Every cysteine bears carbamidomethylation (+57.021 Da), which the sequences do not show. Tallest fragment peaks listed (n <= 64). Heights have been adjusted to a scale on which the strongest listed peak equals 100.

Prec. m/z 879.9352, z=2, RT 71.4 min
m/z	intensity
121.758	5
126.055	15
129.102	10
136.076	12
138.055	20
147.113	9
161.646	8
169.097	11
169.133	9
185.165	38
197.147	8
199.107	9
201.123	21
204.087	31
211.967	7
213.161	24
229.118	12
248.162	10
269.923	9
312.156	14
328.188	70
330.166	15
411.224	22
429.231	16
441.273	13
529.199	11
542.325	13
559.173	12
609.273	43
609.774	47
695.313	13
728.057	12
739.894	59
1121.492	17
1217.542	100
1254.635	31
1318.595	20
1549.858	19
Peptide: VIDLTPPWEHYCTK - strong
Elemental formula: C81H119N19O23S | Monoisotopic mass: 1757.8447 Da | Precursor mass error: +6.3 ppm | Matched intensity: 59% | Bonds covered: 6 of 13 | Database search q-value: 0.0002 | Protein's organism: Mus musculus | Order not fixed by the main ion series: V1-I2, P6-C12
Fragment annotation:
mz,ion
1217.54,y9+
328.19,b3+
609.77,y9++ M+1
609.27,y9++
185.17,a2+
213.16,b2+
201.12,internal ID-CO
1318.60,y10+
330.17,internal DLT
312.16,internal DLT-H2O
542.33,b5+
441.27,b4+
136.08,Y immonium
229.12,internal ID
248.16,y2+
129.10,y1-H2O+
199.11,internal TP
147.11,y1+

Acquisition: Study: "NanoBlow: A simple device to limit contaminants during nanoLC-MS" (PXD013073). The biological material was derived from Mus musculus. Sample conditions: material: brain tryptic digest; dose: 100 ng peptide injected. Proteins were digested with trypsin. Instrument and fragmentation method: Q Exactive, HCD.